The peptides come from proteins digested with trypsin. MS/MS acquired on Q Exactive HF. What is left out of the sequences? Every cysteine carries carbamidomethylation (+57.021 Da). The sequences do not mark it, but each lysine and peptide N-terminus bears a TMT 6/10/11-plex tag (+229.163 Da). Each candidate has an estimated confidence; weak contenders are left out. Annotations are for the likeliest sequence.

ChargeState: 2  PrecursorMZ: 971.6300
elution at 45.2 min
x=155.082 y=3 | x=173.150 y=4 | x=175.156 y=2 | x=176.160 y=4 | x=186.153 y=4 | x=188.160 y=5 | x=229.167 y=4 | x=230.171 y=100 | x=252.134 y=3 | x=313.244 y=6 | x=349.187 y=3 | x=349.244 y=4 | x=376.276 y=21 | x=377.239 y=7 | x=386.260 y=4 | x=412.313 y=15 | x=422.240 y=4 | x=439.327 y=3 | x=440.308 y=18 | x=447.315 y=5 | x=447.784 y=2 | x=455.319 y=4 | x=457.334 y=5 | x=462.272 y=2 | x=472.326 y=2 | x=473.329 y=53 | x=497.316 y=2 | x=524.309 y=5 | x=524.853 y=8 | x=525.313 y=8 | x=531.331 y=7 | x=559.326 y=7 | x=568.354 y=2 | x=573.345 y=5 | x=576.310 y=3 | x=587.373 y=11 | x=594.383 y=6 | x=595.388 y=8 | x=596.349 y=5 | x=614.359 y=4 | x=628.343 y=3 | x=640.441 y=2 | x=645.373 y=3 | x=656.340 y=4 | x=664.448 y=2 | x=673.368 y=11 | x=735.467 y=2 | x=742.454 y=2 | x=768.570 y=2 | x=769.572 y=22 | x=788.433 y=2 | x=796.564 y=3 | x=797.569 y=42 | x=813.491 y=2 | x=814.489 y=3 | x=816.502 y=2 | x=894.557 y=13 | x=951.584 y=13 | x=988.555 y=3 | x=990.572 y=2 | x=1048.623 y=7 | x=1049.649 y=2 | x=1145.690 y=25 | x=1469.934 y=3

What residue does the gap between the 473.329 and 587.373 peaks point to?
The spacing of 114.044 matches asparagine (N), whose residue mass is 114.043.

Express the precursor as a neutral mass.
Applying (m/z − 1.00728) × 2 yields 1941.245 Da.

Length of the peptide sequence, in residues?
12 amino acid residues.

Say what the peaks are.
155.082 PG internal, 230.171 intact tag, 252.134 PPG internal, 349.187 PPGP internal, 376.276 y1, 412.313 a2, 422.240 PPIN internal, 440.308 b2, 447.784 y6++, 455.319 y2-H2O, 462.272 PGPPI internal, 473.329 y2, 524.853 b6++, 559.326 PPGPPI internal, 573.345 y9++, 587.373 y3, 735.467 b10++, 769.572 a3, 797.569 b3, 894.557 y6, 951.584 y7, 1145.690 y9, 1469.934 b10

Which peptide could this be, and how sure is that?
{"PIKPPGPPINPK": "confident"}